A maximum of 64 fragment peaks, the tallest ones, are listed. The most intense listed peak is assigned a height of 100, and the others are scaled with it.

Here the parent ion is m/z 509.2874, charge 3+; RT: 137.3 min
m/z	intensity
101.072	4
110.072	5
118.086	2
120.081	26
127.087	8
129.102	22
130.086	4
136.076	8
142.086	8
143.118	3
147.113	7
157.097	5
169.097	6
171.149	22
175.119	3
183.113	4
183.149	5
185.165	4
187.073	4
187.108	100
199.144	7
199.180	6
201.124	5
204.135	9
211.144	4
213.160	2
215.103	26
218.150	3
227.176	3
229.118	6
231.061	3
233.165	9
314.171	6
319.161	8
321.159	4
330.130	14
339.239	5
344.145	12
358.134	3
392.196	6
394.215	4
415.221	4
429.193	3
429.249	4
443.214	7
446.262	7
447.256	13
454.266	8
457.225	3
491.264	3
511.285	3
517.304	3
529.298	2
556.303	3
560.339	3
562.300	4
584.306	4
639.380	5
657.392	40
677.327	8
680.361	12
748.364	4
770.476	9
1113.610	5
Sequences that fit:
1) DVVVDDLLPIKDGK: 99%
Chemical formula: C68H116N16O23
Intensity explained: 67%
Protein: Calpain-1 catalytic subunit (CAPN1, P07384)
Measured neutral mass: 1524.840 Da
Residues whose order the peaks leave open: D1-V2, D5-L7
Peaks accounted for:
101.072	4	?
110.072	5	?
118.086	2	?
120.081	26	?
127.087	8	?
129.102	22	y1-H2O
130.086	4	y1-NH3
136.076	8	?
142.086	8	?
143.118	3	?
147.113	7	y1
157.097	5	?
169.097	6	?
171.149	22	VV-CO internal
175.119	3	?
183.113	4	?
183.149	5	LP-CO internal
185.165	4	?
187.073	4	?
187.108	100	a2
199.144	7	VV internal
199.180	6	LL-CO internal
201.124	5	DL-CO internal
204.135	9	y2
211.144	4	LP internal
213.160	2	?
215.103	26	b2
218.150	3	?
227.176	3	LL internal
229.118	6	DL internal
231.061	3	DD internal
233.165	9	?
314.171	6	b3
319.161	8	y3
321.159	4	?
330.130	14	VDD internal
339.239	5	PIK internal
344.145	12	DDL internal
358.134	3	?
392.196	6	?
394.215	4	?
415.221	4	?
429.193	3	?
429.249	4	y4-H2O
443.214	7	VDDL internal
446.262	7	?
447.256	13	y4
454.266	8	PIKD internal
457.225	3	?
491.264	3	?
511.285	3	PIKDG internal
517.304	3	?
529.298	2	?
556.303	3	?
560.339	3	y5
562.300	4	?
584.306	4	?
639.380	5	y6-H2O
657.392	40	y6
677.327	8	?
680.361	12	?
748.364	4	?
770.476	9	y7
1113.610	5	y10

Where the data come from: Material from Homo sapiens was analysed. Tandem mass spectra were obtained by HCD.